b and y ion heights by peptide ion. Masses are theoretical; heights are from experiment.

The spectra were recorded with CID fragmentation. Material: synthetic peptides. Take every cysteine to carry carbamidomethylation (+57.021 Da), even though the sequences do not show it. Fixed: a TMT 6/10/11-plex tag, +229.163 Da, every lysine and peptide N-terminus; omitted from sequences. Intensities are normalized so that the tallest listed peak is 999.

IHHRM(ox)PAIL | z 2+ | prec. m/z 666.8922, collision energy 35
343.25 125 b1+
544.80 250 b7++
601.34 999 b8++
617.37 375 b3+
990.53 125 y8+

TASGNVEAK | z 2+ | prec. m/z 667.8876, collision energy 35
331.22 320 b1+
338.22 20 y4++
376.28 370 y1+
402.26 250 b2+
447.31 999 y2+
467.26 30 y7++
489.29 310 b3+
502.78 30 y8++
546.31 120 b4+
576.36 569 y3+
660.35 370 b5+
675.42 180 y4+
759.42 370 b6+
789.47 140 y5+
846.49 330 y6+
888.46 899 b7+
933.52 480 y7+
959.50 380 b8+
1004.56 579 y8+

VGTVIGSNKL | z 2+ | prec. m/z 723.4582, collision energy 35
329.24 200 b1+
386.26 100 b2+
487.31 300 b3+
489.36 110 y2+
530.83 10 y8++
559.34 60 y9++
586.38 909 b4+
603.40 100 y3+
657.91 999 b9++
690.43 160 y4+
699.46 450 b5+
747.46 719 y5+
756.48 100 b6+
843.51 80 b7+
860.54 599 y6+
957.56 70 b8+
959.61 240 y7+
1060.66 100 y8+
1117.68 529 y9+

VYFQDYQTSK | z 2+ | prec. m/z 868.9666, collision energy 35
329.24 356 b1+
376.28 423 y1+
463.31 254 y2+
485.76 68 y6++
492.30 288 b2+
549.79 85 y7++
564.36 186 y3+
623.32 34 y8++
639.37 186 b3+
692.41 220 y4+
704.85 135 y9++
767.43 254 b4+
855.48 999 y5+
882.46 847 b5+
970.50 305 y6+
1045.52 169 b6+
1098.56 203 y7+
1173.58 152 b7+
1245.63 339 y8+
1274.63 68 b8+
1361.66 203 b9+
1408.69 626 y9+